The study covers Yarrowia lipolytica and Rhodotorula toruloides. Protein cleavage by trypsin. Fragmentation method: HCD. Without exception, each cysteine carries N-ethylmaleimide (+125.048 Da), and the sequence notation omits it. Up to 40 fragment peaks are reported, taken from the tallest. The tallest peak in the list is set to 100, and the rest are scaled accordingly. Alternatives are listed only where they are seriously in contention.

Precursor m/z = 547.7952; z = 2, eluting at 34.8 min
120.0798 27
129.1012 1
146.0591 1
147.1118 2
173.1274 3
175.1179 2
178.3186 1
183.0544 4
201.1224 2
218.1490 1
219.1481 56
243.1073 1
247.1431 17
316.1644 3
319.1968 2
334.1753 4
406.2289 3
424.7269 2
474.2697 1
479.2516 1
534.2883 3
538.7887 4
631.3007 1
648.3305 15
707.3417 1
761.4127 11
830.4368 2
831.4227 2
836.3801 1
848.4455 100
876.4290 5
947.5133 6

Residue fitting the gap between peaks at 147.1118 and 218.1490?
The gap equals 71.0372 and corresponds to alanine (A), which has a residue mass of 71.0371.

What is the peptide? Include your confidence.
FVSLNQSTAK
Certainty: 99%

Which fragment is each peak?
y1 = 147.11; y2 = 218.15; y3 = 319.20; y4 = 406.23; y5 = 534.29; y6 = 648.33; y7 = 761.41; y8 = 848.45; y8++ = 424.73; y9 = 947.51; b2 = 247.14; b3 = 334.18; y1-H2O = 129.10; y2-NH3 = 201.12; y6-NH3 = 631.30; y8-H2O = 830.44; y8-NH3 = 831.42; b3-H2O = 316.16; a2 = 219.15; precursor-H2O++ = 538.79; internal-NQ = 243.11; imm(F) = 120.08

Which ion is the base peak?
You are looking at y8 at m/z 848.4455, which corresponds to the last 8 residues (SLNQSTAK), charge 1+.